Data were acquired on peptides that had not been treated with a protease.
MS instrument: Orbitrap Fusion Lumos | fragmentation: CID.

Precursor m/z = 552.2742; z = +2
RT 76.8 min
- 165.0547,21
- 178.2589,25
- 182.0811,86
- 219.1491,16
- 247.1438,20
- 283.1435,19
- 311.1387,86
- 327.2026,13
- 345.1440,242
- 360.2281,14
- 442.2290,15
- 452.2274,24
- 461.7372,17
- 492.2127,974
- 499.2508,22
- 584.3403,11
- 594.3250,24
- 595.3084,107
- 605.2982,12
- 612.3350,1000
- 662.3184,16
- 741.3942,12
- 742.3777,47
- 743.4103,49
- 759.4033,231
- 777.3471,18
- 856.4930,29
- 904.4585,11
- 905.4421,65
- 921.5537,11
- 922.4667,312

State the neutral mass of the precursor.
The neutral mass is 1102.534 Da, from (m/z − 1.00728) × 2.

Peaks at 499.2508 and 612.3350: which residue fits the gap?
The residue mass of leucine or isoleucine (L/I) is 113.0841, which matches the gap of 113.0842.

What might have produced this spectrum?
VINDGLFYY [0.99]

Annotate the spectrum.
ion	m/z
y1	182.08
internal FY-CO	283.14
internal FY	311.14
b3	327.20
y2	345.14
b4	442.23
y3	492.21
b5	499.25
a6	584.34
b6-H2O	594.33
b6-NH3	595.31
y4	605.30
b6	612.34
y5	662.32
b7-H2O	741.39
b7-NH3	742.38
b7	759.40
y6	777.35
b8-H2O	904.46
b8-NH3	905.44
b8	922.47
Another precursor seems to contribute: VFLPIHITY (2+, m/z 551.82): b2 247.14, b3 360.23, y6 743.41, y7 856.49, b8 921.55